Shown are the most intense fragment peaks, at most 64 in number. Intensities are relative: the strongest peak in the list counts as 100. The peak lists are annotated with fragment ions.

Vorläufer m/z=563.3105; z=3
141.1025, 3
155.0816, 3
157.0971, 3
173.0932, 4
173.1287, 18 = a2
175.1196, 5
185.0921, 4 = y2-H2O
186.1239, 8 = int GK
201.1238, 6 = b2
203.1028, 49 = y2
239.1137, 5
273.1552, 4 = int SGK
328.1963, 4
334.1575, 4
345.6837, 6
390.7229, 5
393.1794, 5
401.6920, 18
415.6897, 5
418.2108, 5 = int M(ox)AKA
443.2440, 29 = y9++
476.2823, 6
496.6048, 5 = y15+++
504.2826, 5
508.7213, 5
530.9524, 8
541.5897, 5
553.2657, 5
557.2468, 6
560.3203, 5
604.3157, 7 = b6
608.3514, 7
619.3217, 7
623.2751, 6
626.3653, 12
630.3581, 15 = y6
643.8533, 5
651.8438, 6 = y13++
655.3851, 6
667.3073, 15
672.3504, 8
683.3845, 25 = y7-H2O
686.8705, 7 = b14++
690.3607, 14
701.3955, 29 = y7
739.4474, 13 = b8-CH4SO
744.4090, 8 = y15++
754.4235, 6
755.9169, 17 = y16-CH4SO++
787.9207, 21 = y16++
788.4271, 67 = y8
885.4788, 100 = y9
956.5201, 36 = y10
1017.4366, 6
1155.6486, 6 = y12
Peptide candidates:
- ISGKM(ox)AKAPSAARSLPS 0.99
Modifications: oxidation on M5; Chemical formula: C71H126N22O23S; Monoisotopic mass: 1686.9087 Da; Precursor error: +0.6 ppm; Matched intensity: 70%; Backbone bonds with an ion: 12 of 16; Species: Mus musculus; Precursor neutral mass: 1686.910 Da

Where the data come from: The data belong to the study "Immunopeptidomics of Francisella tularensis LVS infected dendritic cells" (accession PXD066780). The peptides were measured without protease digestion. The peptides were measured on Q Exactive.